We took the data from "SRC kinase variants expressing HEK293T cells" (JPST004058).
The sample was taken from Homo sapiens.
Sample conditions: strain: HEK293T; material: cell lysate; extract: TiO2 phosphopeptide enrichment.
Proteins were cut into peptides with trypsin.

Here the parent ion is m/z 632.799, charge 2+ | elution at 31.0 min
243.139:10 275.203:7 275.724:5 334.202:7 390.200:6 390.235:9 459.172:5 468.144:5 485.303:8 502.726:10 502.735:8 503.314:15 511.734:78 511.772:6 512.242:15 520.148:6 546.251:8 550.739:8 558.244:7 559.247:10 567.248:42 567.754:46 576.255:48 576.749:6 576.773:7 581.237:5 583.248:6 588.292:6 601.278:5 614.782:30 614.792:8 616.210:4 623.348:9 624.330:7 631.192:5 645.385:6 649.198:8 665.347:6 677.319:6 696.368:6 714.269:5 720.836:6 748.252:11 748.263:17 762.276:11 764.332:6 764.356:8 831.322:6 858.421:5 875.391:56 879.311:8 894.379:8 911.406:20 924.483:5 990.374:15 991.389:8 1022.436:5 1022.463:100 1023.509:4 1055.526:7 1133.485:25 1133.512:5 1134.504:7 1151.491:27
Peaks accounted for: {"275.20": "y2", "390.20": "b3", "390.24": "y3", "485.30": "y4-H2O", "502.73": "y7-H2O++", "503.31": "y4", "511.73": "y7++", "520.15": "internal EFY[Phospho]", "550.74": "b8-H2O++", "567.25": "y8-H2O++", "567.75": "y8-H2O++ 13C", "576.26": "y8++", "762.28": "b5", "875.39": "y6", "990.37": "b7", "1022.46": "y7", "1133.49": "y8-H2O", "1151.49": "y8"}
Peptide: IEFY[Phospho]ELDKK
Reliability: confident
Close rivals: none found
Molecular formula: C56H86N11O20P; Monoisotopic mass: 1263.5788 Da; Cleavages seen: 6 of 8; Protein: Phosphomannomutase 2 (PMM2, O15305); Protein positions: 142-150